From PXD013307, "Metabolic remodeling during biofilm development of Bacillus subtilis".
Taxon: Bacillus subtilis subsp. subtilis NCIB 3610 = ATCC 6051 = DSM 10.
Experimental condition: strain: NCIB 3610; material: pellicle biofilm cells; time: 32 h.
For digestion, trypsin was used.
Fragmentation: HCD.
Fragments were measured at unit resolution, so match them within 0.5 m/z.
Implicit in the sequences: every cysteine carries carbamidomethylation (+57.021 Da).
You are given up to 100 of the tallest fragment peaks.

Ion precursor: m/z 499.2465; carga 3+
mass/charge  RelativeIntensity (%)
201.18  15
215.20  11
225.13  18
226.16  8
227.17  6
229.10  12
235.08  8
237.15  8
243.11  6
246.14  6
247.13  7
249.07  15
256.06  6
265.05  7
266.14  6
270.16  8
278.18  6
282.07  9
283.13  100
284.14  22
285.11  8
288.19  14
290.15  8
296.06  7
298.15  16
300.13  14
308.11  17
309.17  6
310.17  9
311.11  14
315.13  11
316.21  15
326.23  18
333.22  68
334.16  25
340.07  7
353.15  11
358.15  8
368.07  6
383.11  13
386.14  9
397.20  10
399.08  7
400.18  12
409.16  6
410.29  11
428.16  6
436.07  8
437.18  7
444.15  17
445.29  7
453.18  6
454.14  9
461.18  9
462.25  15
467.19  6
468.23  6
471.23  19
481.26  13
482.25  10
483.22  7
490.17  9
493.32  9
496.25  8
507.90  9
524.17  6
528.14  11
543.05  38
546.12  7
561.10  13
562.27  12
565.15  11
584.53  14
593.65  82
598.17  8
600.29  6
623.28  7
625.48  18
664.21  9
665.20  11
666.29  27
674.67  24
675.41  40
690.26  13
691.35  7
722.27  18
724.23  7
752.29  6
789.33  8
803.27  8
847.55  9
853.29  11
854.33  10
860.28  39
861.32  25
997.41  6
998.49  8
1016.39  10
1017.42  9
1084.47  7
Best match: FYTSHGLEVEWK
Chance of being right: 99%
Also possible: nothing close
Elemental formula: C71H98N16O20; Precursor error: +2.2 ppm; Explained intensity: 34%; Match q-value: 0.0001; Source protein: Putative prophage capsid protein XkdG (xkdG, P54327); Protein positions: 195-206; Taxon: Bacillus subtilis; Observed mass: 1494.718 Da; Residues whose order the peaks leave open: F1-Y2, G6-L7, W11-K12
Peak annotations: 283.13 (a2+); 311.11 (b2+); 315.13 (y2-H2O+); 333.22 (y2+); 462.25 (y3+); 481.26 (b4-H2O+); 493.32 (p-H2O+++); 543.05 (y9++); 561.10 (y4+); 593.65 (y10++); 690.26 (y5+); 691.35 (y5+ isotope); 860.28 (y7+); 861.32 (y7+ isotope); 997.41 (y8+); 1084.47 (y9+)